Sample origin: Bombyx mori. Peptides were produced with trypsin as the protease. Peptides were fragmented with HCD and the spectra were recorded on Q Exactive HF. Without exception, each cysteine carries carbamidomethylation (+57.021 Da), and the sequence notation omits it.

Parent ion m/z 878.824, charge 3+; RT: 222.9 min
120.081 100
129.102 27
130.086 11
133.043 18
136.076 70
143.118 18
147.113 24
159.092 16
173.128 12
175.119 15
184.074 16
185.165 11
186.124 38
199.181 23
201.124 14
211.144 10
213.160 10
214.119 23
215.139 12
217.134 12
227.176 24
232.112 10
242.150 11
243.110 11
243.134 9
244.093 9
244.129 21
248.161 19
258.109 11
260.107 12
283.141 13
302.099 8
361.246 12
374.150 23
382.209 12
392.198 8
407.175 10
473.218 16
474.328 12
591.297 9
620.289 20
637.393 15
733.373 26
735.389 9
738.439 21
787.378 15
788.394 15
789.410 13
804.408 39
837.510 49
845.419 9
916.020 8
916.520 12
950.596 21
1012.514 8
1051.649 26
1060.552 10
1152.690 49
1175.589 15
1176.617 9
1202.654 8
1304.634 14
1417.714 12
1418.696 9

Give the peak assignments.
147.113: y1 +K
248.161: y2 +T
361.246: y3 +L
474.328: y4 +L
637.393: y5 +Y
738.439: y6 +T
837.510: y7 +V
950.596: y8 +I
1051.649: y9 +T
1152.690: y10 +T
916.020: y16++
214.119: b2 +NV
374.150: b3 +C
473.218: b4 +V
620.289: b5 +F
733.373: b6 +L
804.408: b7 +A
129.102: y1-H2O
130.086: y1-NH3
1202.654: y21-NH3++
787.378: b7-NH3
186.124: a2
173.128: int SL-CO
185.165: int IV-CO
199.181: int LL-CO
201.124: int SL
213.160: int IV
215.139: int LT
227.176: int LL
232.112: int VC-CO
260.107: int VC
392.198: int PFF
407.175: int CVF
120.081: imm. F
133.043: imm. C(cam)
136.076: imm. Y
916.520: y16++ isotope

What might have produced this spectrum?
NVCVFLAPFFSSLTTIVTYLLTK, probability 99%